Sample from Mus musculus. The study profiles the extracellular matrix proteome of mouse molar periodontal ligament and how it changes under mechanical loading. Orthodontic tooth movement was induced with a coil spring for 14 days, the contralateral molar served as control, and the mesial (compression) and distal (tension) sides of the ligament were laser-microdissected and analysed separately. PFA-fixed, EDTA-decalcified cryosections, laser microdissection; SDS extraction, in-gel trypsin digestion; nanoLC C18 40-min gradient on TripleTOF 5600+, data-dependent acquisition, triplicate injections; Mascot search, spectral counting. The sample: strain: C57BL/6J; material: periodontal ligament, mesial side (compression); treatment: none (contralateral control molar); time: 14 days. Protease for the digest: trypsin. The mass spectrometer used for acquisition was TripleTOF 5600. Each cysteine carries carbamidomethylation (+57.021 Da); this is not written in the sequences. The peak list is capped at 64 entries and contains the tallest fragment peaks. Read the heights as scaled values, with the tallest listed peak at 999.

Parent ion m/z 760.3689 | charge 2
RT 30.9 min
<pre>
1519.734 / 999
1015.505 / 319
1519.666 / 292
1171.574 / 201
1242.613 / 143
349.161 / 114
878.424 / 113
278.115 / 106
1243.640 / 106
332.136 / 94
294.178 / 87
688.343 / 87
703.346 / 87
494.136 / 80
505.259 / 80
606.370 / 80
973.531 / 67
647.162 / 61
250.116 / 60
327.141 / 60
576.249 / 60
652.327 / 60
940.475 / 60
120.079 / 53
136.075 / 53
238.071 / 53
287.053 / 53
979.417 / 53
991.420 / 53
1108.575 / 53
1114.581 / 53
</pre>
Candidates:
* NYAGVFM[Oxidation]DAGLAFK, 0.99
Calculated mass: 1518.7177 Da | Error: +3.6 ppm | Intensity explained: 58% | Backbone bonds with an ion: 7 of 13 | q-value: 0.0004 | Protein: Complement C3 (C3, P01027) | Precursor neutral mass: 1518.723 Da
Peaks accounted for: precursor (1519.734), y9 (1015.505), y11 (1171.574), y12 (1242.613), b2 (278.115), y2 (294.178), y13++ (703.346), y6 (606.370), a2 (250.116), F immonium (120.079), Y immonium (136.075), y10 (1114.581)